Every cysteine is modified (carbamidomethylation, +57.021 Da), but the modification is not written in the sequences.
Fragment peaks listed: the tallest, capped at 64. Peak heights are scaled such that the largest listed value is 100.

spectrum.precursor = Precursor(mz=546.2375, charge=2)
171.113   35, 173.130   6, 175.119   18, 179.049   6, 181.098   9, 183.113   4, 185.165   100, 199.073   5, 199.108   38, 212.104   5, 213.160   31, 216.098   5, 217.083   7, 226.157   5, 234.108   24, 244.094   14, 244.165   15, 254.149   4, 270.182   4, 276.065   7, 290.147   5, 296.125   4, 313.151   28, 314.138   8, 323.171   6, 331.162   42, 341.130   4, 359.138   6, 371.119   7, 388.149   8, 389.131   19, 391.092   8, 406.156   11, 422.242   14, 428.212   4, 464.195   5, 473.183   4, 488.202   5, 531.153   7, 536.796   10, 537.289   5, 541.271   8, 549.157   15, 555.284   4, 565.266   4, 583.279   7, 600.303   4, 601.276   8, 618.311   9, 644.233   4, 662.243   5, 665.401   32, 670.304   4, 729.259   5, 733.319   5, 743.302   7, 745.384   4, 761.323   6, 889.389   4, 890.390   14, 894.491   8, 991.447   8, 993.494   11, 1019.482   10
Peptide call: LVGTDDCPTN [confident, 99%]
Molecular formula: C43H70N12O19S
Cleavages seen: 5 of 9
Neutral mass: 1090.460 Da
Order not fixed by the main ion series: L1-V2, T4-D6, T9-N10
Interpreted peaks: 234.108 [y_2+], 331.162 [y_3+], 213.160 [b_2+], 270.182 [b_3+], 601.276 [b_6+], 761.323 [b_7+], 216.098 [y_2-H2O+], 217.083 [y_2-NH3+], 313.151 [y_3-H2O+], 314.138 [y_3-NH3+], 473.183 [y_4-H2O+], 583.279 [b_6-H2O+], 743.302 [b_7-H2O+], 185.165 [a_2+], 733.319 [a_7+], 341.130 [int. CPT-H2O], 359.138 [int. CPT], 389.131 [int. GTDD], 391.092 [int. DDC]

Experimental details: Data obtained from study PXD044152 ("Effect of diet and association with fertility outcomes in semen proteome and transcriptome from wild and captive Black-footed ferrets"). Source organism: Mustela nigripes. Cleavage enzyme: trypsin.